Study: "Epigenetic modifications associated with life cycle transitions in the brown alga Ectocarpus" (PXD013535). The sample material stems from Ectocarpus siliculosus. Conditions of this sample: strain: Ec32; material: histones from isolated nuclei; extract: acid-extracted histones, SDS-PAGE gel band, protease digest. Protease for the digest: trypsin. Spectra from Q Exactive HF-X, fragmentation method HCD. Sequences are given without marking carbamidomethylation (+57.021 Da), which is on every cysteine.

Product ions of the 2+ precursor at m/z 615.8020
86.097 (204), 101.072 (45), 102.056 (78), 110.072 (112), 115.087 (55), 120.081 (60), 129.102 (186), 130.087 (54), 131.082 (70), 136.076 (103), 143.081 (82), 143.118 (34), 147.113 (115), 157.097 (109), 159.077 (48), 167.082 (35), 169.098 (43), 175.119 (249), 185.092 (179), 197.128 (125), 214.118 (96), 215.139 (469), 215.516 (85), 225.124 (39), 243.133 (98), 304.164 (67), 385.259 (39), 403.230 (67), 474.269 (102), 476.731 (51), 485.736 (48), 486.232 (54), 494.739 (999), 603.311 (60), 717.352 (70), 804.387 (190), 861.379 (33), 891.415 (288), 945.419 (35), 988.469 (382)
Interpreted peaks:
175.119,y(1) +R
304.164,y(2) +E
403.230,y(3) +V
474.269,y(4) +A
603.311,y(5) +E
717.352,y(6) +N
804.387,y(7) +S
891.415,y(8) +S
988.469,y(9) +P
494.739,y(9)^2
243.133,b(2) +EL
485.736,y(9)-H2O^2
225.124,b(2)-H2O
102.056,a(1)
215.139,a(2)
157.097,int(PS-CO)
167.082,int(PS-H2O)
185.092,int(PS)
86.097,immonium L/I
Best candidate: ELPSSNEAVER (prob. 99%)
Mods: none; Elemental formula: C50H83N15O21; Precursor error: +0.5 ppm; Backbone bonds with an ion: 9 of 10; Protein match: RING-type domain-containing protein (Esi_0000_0366, D8LBB9); Protein's organism: Ectocarpus siliculosus; Measured neutral mass: 1229.589 Da